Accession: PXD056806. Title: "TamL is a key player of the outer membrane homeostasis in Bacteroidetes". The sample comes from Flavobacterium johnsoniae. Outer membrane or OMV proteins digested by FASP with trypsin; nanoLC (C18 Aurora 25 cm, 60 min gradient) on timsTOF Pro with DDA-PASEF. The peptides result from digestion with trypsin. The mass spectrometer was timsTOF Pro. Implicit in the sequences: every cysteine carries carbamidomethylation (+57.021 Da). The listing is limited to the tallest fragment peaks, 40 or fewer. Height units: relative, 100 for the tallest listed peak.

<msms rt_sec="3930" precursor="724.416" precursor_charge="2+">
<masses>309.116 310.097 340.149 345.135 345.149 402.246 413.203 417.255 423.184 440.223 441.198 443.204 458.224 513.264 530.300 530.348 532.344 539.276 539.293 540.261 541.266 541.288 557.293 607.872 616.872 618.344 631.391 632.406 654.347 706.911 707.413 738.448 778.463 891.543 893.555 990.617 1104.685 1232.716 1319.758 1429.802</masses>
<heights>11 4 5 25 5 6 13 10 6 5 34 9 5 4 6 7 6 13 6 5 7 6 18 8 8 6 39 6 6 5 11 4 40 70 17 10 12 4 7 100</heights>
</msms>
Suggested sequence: QSELVLFTLNKR, confident, 99%
Modifications: none
Theoretical neutral mass: 1446.8195 Da
Backbone bonds with an ion: 9 of 11
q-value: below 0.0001
Neutral mass: 1446.817 Da
Residues the ladder does not order: N10-R12
Identified fragments: y7 (891.543) | y6 (778.463) | y5 (631.391) | b4-NH3 (441.198) | b3 (345.135) | b5 (557.293) | b5-H2O (539.276) | y3 (417.255) | y8 (990.617) | y10-H2O²⁺ (607.872) | y10²⁺ (616.872) | y4 (530.348) | y11 (1319.758) | b5-NH3 (540.261) | b4-H2O (440.223) | b4 (458.224) | y10 (1232.716)